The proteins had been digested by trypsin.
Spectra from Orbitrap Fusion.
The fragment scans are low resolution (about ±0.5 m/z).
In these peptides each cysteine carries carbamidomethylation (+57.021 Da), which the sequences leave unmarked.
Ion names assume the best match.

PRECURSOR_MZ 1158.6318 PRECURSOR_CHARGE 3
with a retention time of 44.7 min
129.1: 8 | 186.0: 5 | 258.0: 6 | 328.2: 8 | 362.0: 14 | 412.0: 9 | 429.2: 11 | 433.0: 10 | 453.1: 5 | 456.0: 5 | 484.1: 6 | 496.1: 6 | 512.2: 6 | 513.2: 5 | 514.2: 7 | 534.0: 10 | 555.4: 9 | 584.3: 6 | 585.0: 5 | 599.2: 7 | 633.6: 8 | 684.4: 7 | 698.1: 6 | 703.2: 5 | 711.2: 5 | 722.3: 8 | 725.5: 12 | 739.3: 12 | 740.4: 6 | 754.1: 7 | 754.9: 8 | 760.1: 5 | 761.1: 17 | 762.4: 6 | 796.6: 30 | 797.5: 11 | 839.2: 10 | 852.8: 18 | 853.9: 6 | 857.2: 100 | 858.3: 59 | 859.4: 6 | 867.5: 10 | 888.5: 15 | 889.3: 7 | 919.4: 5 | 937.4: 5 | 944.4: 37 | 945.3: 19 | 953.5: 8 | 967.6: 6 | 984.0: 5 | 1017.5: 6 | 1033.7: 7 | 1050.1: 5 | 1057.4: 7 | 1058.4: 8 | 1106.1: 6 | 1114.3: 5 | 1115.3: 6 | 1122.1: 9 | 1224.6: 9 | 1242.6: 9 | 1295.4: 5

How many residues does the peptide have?
The peptide is 34 residues long.

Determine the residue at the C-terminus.
K, that is, lysine.

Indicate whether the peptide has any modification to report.
None to report.

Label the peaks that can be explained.
362.0: y3 +SQK
433.0: y4 +A
534.0: y5 +T
760.1: y7 +PE
857.2: y8 +P
429.2: y8^2+
944.4: y9 +S
1057.4: y10 +L
1242.6: y12 +GQ
412.0: b4
739.3: b7 +DVL
867.5: b8 +K
633.6: b12^2+
725.5: b14^2+ +AL
761.1: b15^2+ +A
796.6: b16^2+ +A
852.8: b17^2+ +L
888.5: b18^2+ +A
1017.5: b20^2+ +EE
258.0: y2-NH3
1224.6: y12-H2O
722.3: b7-NH3
839.2: y8-H2O or a8
740.4: b7 isotope
858.3: y8 isotope
945.3: y9 isotope

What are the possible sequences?
INIADVLKPTEAALAALAEEVVGQLSPPETASQK
Conf.: high

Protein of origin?
DNA-binding protein Ets97D (Ets97D, Q04688, Drosophila melanogaster), residues 114 to 147.

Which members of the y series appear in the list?
y3, y4, y5, y7, y8, y9, y10 and y12.

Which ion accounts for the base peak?
That's y8 at m/z 857.2, in other words the last 8 residues (PPETASQK), charge 1+.